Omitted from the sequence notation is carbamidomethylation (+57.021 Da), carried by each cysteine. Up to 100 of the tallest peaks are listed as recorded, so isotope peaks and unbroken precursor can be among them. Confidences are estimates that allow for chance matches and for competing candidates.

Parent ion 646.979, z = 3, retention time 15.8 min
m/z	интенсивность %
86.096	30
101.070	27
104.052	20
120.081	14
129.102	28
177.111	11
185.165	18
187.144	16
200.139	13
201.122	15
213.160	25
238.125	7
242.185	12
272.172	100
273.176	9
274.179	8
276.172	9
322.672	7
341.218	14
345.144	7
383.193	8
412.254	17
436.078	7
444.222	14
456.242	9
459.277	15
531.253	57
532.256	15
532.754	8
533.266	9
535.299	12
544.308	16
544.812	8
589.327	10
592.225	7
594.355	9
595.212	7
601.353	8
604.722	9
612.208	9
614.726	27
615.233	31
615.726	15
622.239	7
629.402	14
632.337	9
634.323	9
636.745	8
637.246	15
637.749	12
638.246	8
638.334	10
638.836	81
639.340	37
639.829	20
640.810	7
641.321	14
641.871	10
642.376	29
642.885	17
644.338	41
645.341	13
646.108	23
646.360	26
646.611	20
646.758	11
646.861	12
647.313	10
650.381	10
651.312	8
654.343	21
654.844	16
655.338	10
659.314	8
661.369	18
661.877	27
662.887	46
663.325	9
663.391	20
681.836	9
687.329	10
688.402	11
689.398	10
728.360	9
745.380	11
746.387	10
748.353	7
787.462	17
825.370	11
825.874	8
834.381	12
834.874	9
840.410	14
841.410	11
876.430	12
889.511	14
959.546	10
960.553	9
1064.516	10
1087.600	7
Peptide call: FKAGESSLGGEMTISGDPR - strong, 90%
Modifications: none
Chemical formula: C81H131N23O30S
Calculated monoisotopic mass: 1937.9153 Da
Intensity explained: 27%
Protein match: A-kinase anchoring protein 3 (AKAP3, A0A3Q2HIA1)
Stretches of unproven order: F1-K2, A3-E5, S6-E11, G16-D17, P18-R19
Fragment annotation: 272.172 is y2, 444.222 is y4, 531.253 is y5, 644.338 is y6, 322.672 is y6^2, 745.380 is y7, 876.430 is y8, 276.172 is b2, 533.266 is b5, 748.353 is b15^2, 834.381 is b17^2, 728.360 is y7-NH3, 651.312 is y13-H2O^2, 825.370 is b17-H2O^2, 345.144 is internal AGES, 86.096 is Imm-L/I, 104.052 is Imm-M, 120.081 is Imm-F, 273.176 is y2 isotope, 532.256 is y5 isotope, 645.341 is y6 isotope, 746.387 is y7 isotope, 825.874 is b17-H2O^2 isotope

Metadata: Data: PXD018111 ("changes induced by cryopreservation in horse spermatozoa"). Origin (species): Equus caballus. Sample details: material: spermatozoa; method: UHPLC-Q-TOF MS/MS, positive mode. Protease used: trypsin. Peptides were fragmented with CID.